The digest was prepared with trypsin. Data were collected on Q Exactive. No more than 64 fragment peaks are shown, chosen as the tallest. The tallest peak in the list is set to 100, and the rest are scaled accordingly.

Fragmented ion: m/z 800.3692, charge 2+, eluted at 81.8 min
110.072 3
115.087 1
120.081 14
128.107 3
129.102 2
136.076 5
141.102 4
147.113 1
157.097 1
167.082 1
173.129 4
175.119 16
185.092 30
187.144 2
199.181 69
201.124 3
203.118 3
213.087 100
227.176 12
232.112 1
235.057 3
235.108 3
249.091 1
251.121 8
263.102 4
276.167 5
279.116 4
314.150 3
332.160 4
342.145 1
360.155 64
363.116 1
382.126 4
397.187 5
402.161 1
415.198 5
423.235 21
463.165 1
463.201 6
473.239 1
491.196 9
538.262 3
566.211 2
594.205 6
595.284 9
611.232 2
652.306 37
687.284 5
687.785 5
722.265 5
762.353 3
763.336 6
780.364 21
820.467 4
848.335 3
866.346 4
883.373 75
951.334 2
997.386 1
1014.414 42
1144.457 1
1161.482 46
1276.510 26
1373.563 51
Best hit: IIPDFMCQGGDFTR
Certainty: firm, 99%
Elemental formula: C70H106N18O21S2
Precursor error: +1.1 ppm
Matched intensity: 90%
Bonds covered: 12 of 13
Measured neutral mass: 1598.724 Da
Order taken from the database: none
Annotation:
110.072 3 ?
115.087 1 ?
120.081 14 imm. F
128.107 3 ?
129.102 2 ?
136.076 5 ?
141.102 4 ?
147.113 1 ?
157.097 1 ?
167.082 1 ?
173.129 4 ?
175.119 16 y(1)
185.092 30 int(PD-CO)
187.144 2 ?
199.181 69 a(2)
201.124 3 ?
203.118 3 ?
213.087 100 int(PD)
227.176 12 b(2)
232.112 1 ?
235.057 3 int(MC)
235.108 3 int(DF-CO)
249.091 1 ?
251.121 8 int(FM-CO)
263.102 4 int(DF)
276.167 5 y(2)
279.116 4 int(FM)
314.150 3 ?
332.160 4 ?
342.145 1 ?
360.155 64 int(PDF)
363.116 1 int(MCQ)
382.126 4 int(FMC)
397.187 5 ?
402.161 1 ?
415.198 5 ?
423.235 21 y(3)
463.165 1 ?
463.201 6 ?
473.239 1 int(IPDF)
491.196 9 int(PDFM)
538.262 3 y(4)
566.211 2 ?
594.205 6 int(PDFMC)
595.284 9 y(5)
611.232 2 ?
652.306 37 y(6)
687.284 5 y(12)(2+)
687.785 5 y(12)(2+) iso1
722.265 5 int(PDFMCQ)
762.353 3 y(7)-H2O
763.336 6 y(7)-NH3
780.364 21 y(7)
820.467 4 ?
848.335 3 ?
866.346 4 y(8)-NH3
883.373 75 y(8)
951.334 2 ?
997.386 1 y(9)-NH3
1014.414 42 y(9)
1144.457 1 y(10)-NH3
1161.482 46 y(10)
1276.510 26 y(11)
1373.563 51 y(12)